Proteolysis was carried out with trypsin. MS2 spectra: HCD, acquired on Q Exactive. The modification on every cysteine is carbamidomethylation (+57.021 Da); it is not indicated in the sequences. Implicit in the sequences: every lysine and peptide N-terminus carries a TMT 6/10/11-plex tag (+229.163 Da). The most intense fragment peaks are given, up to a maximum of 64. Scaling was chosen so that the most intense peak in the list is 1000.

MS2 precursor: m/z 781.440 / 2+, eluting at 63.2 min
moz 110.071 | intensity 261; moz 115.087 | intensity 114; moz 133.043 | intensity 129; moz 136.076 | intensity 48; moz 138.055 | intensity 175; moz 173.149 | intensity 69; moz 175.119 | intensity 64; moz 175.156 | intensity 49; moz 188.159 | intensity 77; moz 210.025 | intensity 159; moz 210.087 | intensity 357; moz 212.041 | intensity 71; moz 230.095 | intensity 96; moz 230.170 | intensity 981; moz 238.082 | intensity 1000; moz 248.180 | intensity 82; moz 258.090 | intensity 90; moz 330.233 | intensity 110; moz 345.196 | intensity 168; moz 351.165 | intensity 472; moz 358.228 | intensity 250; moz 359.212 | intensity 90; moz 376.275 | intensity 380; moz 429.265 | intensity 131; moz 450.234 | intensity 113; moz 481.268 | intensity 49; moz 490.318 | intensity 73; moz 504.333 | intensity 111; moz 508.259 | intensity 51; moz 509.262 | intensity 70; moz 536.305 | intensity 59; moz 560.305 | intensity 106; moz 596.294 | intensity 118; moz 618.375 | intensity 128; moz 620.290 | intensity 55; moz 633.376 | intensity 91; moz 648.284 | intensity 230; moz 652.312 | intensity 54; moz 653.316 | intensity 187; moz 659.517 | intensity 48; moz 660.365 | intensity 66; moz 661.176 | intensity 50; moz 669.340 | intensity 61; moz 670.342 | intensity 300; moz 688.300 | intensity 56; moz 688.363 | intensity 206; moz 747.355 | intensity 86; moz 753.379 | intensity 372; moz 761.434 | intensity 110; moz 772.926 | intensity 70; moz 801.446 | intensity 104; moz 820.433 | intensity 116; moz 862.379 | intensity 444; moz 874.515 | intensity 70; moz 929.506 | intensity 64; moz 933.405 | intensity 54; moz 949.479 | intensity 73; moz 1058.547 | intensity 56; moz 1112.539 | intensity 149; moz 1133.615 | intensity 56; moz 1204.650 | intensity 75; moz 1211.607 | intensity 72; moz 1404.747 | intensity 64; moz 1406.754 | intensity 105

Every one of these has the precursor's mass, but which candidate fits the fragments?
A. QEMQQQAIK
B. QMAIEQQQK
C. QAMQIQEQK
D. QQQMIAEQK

Choice C (QAMQIQEQK). Matches among the b and y ions: 3 for A, 6 for B, 14 for C and 7 for D.

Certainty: 0.99
Peak identities:
y(1) +K: 376.275
y(2) +Q: 504.333
y(3) +E: 633.376
y(4) +Q: 761.434
y(5) +I: 874.515
y(7) +MQ: 1133.615
y(8) +A: 1204.650
b(1) +Q: 358.228
b(2) +A: 429.265
b(3) +M: 560.305
b(4) +Q: 688.363
b(5) +I: 801.446
b(6) +Q: 929.506
b(7) +E: 1058.547
a(1): 330.233
a(4): 660.365
precursor-NH3²⁺: 772.926
intact tag: 230.170